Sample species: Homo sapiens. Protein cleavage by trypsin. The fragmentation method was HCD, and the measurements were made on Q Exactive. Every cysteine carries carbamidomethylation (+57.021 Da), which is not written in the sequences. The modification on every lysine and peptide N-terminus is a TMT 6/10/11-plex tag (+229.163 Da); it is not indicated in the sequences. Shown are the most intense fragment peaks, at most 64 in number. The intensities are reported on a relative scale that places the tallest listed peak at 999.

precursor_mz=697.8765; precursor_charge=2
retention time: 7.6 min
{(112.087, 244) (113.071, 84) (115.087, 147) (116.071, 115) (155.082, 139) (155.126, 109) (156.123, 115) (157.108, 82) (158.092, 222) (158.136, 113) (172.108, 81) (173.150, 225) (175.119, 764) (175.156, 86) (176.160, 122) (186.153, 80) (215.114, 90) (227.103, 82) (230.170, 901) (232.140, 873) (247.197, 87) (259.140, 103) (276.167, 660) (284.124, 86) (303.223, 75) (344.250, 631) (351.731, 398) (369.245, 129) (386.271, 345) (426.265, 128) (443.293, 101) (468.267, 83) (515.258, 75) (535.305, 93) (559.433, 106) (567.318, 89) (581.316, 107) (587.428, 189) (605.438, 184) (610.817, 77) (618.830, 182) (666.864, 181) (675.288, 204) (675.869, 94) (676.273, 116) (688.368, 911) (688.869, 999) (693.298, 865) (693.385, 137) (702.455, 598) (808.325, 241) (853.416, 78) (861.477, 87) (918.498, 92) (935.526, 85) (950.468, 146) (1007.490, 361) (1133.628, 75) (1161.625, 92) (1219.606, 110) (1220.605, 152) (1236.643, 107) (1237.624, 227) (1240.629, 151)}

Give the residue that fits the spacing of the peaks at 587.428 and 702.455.
Observed difference: 115.027. Matching residue: asparagine (N) with deamidation. Residue mass: 115.027.

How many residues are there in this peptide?
It contains 7 residues.

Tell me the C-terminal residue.
R = arginine.

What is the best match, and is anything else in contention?
KN(+0.98)QCETR
Conf.: 0.95
Competing matches: nothing close

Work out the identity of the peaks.
112.087  imm R-NH3
157.108  y1-H2O
158.092  y1-NH3
175.119  y1
230.170  cleaved tag
259.140  y2-NH3
276.167  y2
559.433  a1
587.428  b1
610.817  b6++
675.288  y5-H2O
676.273  y5-NH3
688.869  precursor-H2O++
693.298  y5
702.455  b2
808.325  y6